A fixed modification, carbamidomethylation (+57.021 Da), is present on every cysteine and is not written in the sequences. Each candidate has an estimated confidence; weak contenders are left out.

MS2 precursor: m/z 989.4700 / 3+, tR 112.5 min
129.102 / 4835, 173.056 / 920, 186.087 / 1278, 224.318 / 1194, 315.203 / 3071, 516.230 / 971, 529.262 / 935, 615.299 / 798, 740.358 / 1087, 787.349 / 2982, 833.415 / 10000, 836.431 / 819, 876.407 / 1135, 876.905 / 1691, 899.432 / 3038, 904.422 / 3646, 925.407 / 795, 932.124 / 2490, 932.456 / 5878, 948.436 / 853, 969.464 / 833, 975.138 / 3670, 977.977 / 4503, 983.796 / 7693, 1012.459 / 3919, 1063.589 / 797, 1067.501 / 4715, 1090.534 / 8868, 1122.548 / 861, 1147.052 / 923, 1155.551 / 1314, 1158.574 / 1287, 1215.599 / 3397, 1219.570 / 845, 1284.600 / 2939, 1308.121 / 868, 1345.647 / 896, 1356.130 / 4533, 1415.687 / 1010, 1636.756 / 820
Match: (+43.01)-EVKEEEPGAPGKEGAAEGPLDPSGYNPAK - 0.90
Monoisotopic mass: 2965.3941 Da
Precursor error: -2.0 ppm
Cleavages seen: 10 of 28
Source protein: DNA ligase 1 (LIG1, P18858)
Residues: 242-270
Species: Homo sapiens
Identified fragments:
129.102 / 4835 y1-H2O, 173.056 / 920 b1, 186.087 / 1278 unknown, 224.318 / 1194 unknown, 315.203 / 3071 y3, 516.230 / 971 int KEEE, 529.262 / 935 b4, 615.299 / 798 unknown, 740.358 / 1087 unknown, 787.349 / 2982 b6, 833.415 / 10000 y8, 836.431 / 819 unknown, 876.407 / 1135 b17^2, 876.905 / 1691 b17^2 M+1, 899.432 / 3038 unknown, 904.422 / 3646 unknown, 925.407 / 795 unknown, 932.124 / 2490 y28^3, 932.456 / 5878 y28^3 M+1, 948.436 / 853 y9, 969.464 / 833 y20-NH3^2, 975.138 / 3670 unknown, 977.977 / 4503 y20^2, 983.796 / 7693 precursor-NH3^3, 1012.459 / 3919 b9, 1063.589 / 797 unknown, 1067.501 / 4715 b21^2, 1090.534 / 8868 y23^2, 1122.548 / 861 unknown, 1147.052 / 923 unknown, 1155.551 / 1314 unknown, 1158.574 / 1287 y11, 1215.599 / 3397 y12, 1219.570 / 845 y25^2, 1284.600 / 2939 unknown, 1308.121 / 868 unknown, 1345.647 / 896 unknown, 1356.130 / 4533 unknown, 1415.687 / 1010 y14, 1636.756 / 820 unknown

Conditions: Biological source: Homo sapiens. Sample details: material: cells; strain: 143B.TK- and its rho0 derivative (mixed); method: SILAC labelling, Q Exactive; silac mix: rho0 cells versus parental 143B.TK- cells. The protein sample was treated with trypsin for digestion. Acquired with HCD fragmentation.